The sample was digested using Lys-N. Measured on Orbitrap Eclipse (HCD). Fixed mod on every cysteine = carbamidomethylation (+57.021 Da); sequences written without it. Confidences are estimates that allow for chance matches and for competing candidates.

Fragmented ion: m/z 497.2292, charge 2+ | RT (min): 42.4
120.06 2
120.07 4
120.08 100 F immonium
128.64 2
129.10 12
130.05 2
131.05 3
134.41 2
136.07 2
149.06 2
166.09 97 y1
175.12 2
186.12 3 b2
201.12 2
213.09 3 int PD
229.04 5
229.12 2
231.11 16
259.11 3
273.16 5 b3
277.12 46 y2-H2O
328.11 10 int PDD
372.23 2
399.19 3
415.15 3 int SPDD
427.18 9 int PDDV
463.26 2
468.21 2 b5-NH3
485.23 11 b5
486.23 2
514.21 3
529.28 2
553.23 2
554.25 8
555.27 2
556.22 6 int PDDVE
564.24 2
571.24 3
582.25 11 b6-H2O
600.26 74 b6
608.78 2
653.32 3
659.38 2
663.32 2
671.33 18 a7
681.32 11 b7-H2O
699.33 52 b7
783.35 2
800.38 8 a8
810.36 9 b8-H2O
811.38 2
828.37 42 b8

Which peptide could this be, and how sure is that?
KGSPDDVEF 0.99

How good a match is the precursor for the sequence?
Calculated m/z 497.2298 implies an error of -1.3 ppm.

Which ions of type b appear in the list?
b2, b3, b5, b6, b7 and b8.